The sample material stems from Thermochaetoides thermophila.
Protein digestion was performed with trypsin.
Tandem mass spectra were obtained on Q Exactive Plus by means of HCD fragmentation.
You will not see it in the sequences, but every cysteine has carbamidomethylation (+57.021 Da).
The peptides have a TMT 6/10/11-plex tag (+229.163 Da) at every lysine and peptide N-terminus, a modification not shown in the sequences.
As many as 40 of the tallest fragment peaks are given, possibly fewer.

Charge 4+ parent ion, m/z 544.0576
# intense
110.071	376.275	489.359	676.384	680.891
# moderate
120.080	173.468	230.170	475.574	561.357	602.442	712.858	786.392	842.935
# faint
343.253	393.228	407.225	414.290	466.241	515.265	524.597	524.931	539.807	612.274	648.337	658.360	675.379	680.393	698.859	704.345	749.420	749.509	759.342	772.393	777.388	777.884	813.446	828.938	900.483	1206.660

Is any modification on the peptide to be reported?
Modifications to report: none.

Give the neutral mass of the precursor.
2172.201 Da [(m/z − 1.00728) × 4].

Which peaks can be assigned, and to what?
y1+ 376.275, y2+ 489.359, y3+ 602.442, y4+ 749.509, y9++ 680.891, y10++ 749.420, b1+ 343.253, b2+ 414.290, b3+ 561.357, b4+ 676.384, b5+ 813.446, b5++ 407.225, b9++ 648.337, b10++ 712.858, b10+++ 475.574, b11++ 786.392, b11+++ 524.597, b12++ 842.935, b10-NH3++ 704.345, b11-H2O++ 777.388, b11-NH3++ 777.884, precursor-NH3++++ 539.807, internal PNRDE 612.274, internal PNRDEF 759.342, immonium H 110.071, immonium F 120.080, intact tag 230.170, b11+++ isotope 524.931

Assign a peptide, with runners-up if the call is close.
- IAFDHPNRDEFLIK, probability 0.99